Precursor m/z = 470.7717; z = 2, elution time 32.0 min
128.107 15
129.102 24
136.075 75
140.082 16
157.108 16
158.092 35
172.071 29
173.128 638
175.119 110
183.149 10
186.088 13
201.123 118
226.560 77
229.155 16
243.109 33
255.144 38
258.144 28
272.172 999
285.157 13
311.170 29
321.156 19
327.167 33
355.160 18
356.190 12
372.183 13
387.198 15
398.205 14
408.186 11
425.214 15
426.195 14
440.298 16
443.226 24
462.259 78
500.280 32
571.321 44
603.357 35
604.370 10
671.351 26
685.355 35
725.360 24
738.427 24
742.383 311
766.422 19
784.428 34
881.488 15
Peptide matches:
- RLGLYYR: 90%
Modified residues: none | Theoretical neutral mass: 939.5290 Da | Precursor mass error: -0.2 ppm | Explained intensity: 15% | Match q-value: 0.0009 | Protein's organism: Fervidobacterium pennivorans | Observed mass: 939.529 Da
Peak identities: immonium Y (136.075); y1-18 (157.108); y1-17 (158.092); y1 (175.119); y2-17 (321.156); b4 (440.298); parent-17^2+ (462.259); b5 (603.357); y5 (671.351); a6 (738.427); b6 (766.422); y6 (784.428)
Likely co-fragmented peptide: SLGNAIDPR (2+), giving b2 (201.123); b3 (258.144); y2 (272.172); b4 (372.183); y3 (387.198); b5 (443.226); y4 (500.280); y5 (571.321); y7 (742.383)

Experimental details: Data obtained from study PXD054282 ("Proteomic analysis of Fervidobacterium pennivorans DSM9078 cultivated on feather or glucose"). The sample originates from Fervidobacterium pennivorans DSM 9078. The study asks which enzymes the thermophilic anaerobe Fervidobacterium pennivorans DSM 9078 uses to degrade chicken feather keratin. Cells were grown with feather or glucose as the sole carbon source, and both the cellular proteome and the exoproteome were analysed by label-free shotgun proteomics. Experimental condition: strain: DSM 9078; genome: CP003260. Proteolysis was carried out with trypsin. Mass spectrometer used: Orbitrap Exploris 480.